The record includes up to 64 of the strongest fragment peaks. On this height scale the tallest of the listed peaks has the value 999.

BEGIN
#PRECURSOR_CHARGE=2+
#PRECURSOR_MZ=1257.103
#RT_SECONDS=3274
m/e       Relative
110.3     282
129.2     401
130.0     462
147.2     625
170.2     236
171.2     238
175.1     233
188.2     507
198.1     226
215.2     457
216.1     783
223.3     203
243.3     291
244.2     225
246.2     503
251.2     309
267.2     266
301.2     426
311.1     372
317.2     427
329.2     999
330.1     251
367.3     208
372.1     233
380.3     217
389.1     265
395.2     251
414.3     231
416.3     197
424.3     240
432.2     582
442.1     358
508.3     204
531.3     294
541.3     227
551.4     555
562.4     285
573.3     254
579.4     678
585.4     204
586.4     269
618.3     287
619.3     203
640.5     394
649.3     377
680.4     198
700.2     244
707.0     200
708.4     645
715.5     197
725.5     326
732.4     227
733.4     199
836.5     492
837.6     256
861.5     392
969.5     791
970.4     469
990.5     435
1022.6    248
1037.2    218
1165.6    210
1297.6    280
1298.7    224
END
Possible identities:
* NTLLHEQWC[Carbamidomethyl]DLLEENSVDAVK	almost certain
Chemical formula: C108H169N29O38S
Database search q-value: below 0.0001
From protein: DNA-directed RNA polymerase subunit beta' (rpoC, P0A8T8)
Location: 861-881
Species: Escherichia coli
Observed mass: 2512.191 Da
Assignments:
129.2,y1-H2O
147.2,y1
188.2,a2
198.1,b2-H2O
216.1,b2
246.2,y2
301.2,a3
311.1,b3-H2O
317.2,y3
329.2,b3
414.3,a4 or y4-H2O
424.3,b4-H2O
432.2,y4
531.3,y5
551.4,a5
562.4,b5-NH3
579.4,b5
618.3,y6
649.3,b10++
680.4,a6
708.4,b6
732.4,y7
836.5,b7
837.6,b7 M+1
861.5,y8
990.5,y9
1022.6,b8
1165.6,b9-NH3
1297.6,b10
1298.7,b10 M+1

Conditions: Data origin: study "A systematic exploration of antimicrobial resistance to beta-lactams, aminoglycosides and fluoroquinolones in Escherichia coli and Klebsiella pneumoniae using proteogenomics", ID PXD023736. In terms of species, the sample is from Escherichia coli. The sample: material: cell pellet; medium: Mueller-Hinton II broth; time: overnight culture. Cleavage enzyme: trypsin. MS instrument: Orbitrap Fusion Lumos | fragmentation: HCD. Fragment m/z values are accurate only to about 0.5.